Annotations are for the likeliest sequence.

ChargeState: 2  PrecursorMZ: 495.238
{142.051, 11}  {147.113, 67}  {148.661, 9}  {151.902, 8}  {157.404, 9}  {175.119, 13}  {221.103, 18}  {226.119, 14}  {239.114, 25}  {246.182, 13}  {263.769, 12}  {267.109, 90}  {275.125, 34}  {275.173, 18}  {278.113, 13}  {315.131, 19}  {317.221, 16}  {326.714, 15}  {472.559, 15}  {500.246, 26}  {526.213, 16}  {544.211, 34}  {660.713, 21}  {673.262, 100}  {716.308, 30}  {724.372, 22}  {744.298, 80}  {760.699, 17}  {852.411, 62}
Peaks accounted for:
147.113 y1 +K
246.182 y2 +V
317.221 y3 +A
852.411 y7
267.109 b2 +HE
544.211 b4 +YN
673.262 b5 +E
744.298 b6 +A
239.114 a2
278.113 internal-YN
315.131 internal-NEA
Assignment: HEYNEAVK, probability 99%
Modifications: none; Molecular formula: C43H64N12O15; Theoretical neutral mass: 988.4614 Da; Backbone bonds with an ion: 6 of 7; Neutral mass: 988.461 Da

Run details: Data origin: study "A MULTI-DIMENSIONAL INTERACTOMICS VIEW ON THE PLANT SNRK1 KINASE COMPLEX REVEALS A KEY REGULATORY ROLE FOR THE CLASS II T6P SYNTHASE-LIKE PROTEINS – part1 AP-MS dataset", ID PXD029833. Source organism: Arabidopsis thaliana. Protein digestion was performed with trypsin.